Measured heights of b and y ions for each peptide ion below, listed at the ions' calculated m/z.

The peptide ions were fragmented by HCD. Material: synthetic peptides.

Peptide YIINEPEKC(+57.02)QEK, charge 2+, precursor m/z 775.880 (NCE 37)
147.113   10 y1
276.155   7 y2
277.155   89 b2
390.239   6 b3
404.214   7 y3
459.721   19 y7^2+
504.282   3 b4
524.242   1 y8^2+
564.245   48 y4
581.264   11 y9^2+
633.324   4 b5
637.806   9 y10^2+
638.306   4 b10^2+
692.340   32 y5
694.348   3 y11^2+
821.382   8 y6
918.435   100 y7
1047.478   11 y8
1147.545   2 b9
1161.521   24 y9
1274.604   16 y10
1275.604   9 b10
1387.689   1 y11

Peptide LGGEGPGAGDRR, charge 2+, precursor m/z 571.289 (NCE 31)
175.119   34 y1
228.134   7 b3
331.220   47 y2
357.177   7 b4
364.694   19 y7^2+
393.204   100 y8^2+
486.236   29 y10^2+
514.747   14 y11^2+
811.358   18 b10
967.459   7 b11

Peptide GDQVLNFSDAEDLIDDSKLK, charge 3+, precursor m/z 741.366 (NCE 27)
147.113   4 y1
173.056   13 b2
260.197   4 y2
301.114   57 b3
388.292   2 y3
400.183   27 b4
409.735   1 y7^2+
475.324   6 y4
513.267   8 b5
523.790   2 y9^2+
588.311   1 y10^2+
590.351   7 y5
623.830   3 y11^2+
627.310   2 b6
681.343   4 y12^2+
705.378   18 y6
724.859   26 y13^2+
774.378   2 b7
798.394   32 y14^2+
818.462   12 y7
855.415   65 y15^2+
861.410   1 b8
911.957   100 y16^2+
931.546   8 y8
961.491   34 y17^2+
1025.521   2 y18^2+
1046.573   11 y9
1175.615   6 y10
1246.652   6 y11
1291.544   1 b12
1361.679   5 y12
1448.712   7 y13
1595.780   2 y14
1709.823   1 y15

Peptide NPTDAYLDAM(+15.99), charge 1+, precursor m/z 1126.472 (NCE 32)
166.053   28 y1
212.103   32 b2
237.090   27 y2
313.151   12 b3
352.117   29 y3
428.178   52 b4
499.215   100 b5
628.265   12 y5
662.278   58 b6
699.302   6 y6
775.362   15 b7
890.389   11 b8
961.426   5 b9
1012.429   7 y9

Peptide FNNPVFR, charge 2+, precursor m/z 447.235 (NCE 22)
175.119   6 y1
259.658   7 y4^2+
262.119   68 b2
316.679   12 y5^2+
322.187   9 y2
373.701   4 y6^2+
376.162   21 b3
421.256   6 y3
473.214   1 b4
518.309   100 y4
572.283   1 b5
632.352   89 y5
719.351   1 b6
746.394   25 y6

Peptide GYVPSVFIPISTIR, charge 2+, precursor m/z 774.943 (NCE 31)
175.119   7 y1
221.092   26 b2
288.203   2 y2
320.160   6 b3
400.255   1 y7^2+
417.213   1 b4
476.283   2 y4
504.245   2 b5
589.367   2 y5
603.314   1 b6
615.366   9 y11^2+
664.900   1 y12^2+
686.420   100 y6
750.382   1 b7
799.504   29 y7
863.466   1 b8
946.572   43 y8
1045.641   9 y9
1132.672   12 y10
1229.725   63 y11
1328.794   1 y12

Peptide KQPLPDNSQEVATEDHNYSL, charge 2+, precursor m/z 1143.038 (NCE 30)
110.071   16 imm(H)
219.134   3 y2
257.161   39 b2
354.214   8 b3
382.197   2 y3
467.298   63 b4
496.240   4 y4
618.815   2 b11^2+
633.299   39 y5
679.377   20 b6
748.326   24 y6
793.420   5 b7
877.369   13 y7
880.452   4 b8
895.421   27 b16^2+
909.892   95 y16^2+
952.443   64 b17^2+
966.435   9 y17^2+
978.416   32 y8
1008.511   5 b9
1014.961   100 y18^2+
1033.974   45 b18^2+
1049.453   50 y9
1077.490   23 b19^2+
1078.990   10 y19^2+
1137.553   8 b10
1148.522   19 y10
1236.622   15 b11
1277.564   10 y11
1307.659   8 b12
1408.707   3 b13
1492.655   2 y13
1537.749   3 b14
1606.698   2 y14